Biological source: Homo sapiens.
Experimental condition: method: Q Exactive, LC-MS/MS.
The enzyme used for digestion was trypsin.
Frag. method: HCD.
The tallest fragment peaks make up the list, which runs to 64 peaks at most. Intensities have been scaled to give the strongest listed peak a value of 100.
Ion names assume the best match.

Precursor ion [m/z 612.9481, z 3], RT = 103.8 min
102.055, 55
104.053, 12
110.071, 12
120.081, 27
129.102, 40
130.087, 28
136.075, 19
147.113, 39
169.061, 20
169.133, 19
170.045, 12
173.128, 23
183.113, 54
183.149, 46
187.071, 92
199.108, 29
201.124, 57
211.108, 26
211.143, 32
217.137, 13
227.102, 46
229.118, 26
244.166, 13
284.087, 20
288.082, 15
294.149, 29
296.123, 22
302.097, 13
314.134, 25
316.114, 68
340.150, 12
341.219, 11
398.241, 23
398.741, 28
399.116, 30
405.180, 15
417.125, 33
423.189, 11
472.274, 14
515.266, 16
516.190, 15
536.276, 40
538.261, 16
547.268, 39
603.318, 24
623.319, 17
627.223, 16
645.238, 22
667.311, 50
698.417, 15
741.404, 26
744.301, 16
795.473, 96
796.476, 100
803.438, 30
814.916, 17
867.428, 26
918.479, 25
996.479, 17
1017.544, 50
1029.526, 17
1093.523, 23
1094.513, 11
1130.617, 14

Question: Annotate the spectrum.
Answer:
- y1, 147.113
- y2, 294.149
- y3, 423.189
- y4, 536.276
- y5, 667.311
- y7, 867.428
- y8, 996.479
- y9, 1093.523
- y9 2+, 547.268
- b2, 229.118
- b6, 645.238
- b7, 744.301
- y1-H2O, 129.102
- y1-NH3, 130.087
- y3-H2O, 405.180
- y4-CH4SO, 472.274
- y5-CH4SO, 603.318
- y7-CH4SO, 803.438
- y9-CH4SO, 1029.526
- y9-CH4SO 2+, 515.266
- y9-H2O 2+, 538.261
- b2-H2O, 211.108
- b3-H2O, 340.150
- b6-H2O, 627.223
- a1, 102.055
- a2, 201.124
- int. EGD-H2O, 284.087
- int. GDD, 288.082
- int. PES-H2O, 296.123
- int. EGD, 302.097
- int. PES, 314.134
- int. EGDD, 417.125
- immonium M, 104.053

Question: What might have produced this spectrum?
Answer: EVEGDDVPESIMLEM[Oxidation]K (confidence 0.99)

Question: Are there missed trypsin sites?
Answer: Missed cleavages: none.

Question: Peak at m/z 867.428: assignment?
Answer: Peak m/z 867.428 -> y7: the last 7 residues (SIMLEMK), charge 1+.

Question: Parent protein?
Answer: Heterogeneous nuclear ribonucleoprotein U-like protein 2 (HNRNPUL2, Q1KMD3), residues 578 to 593.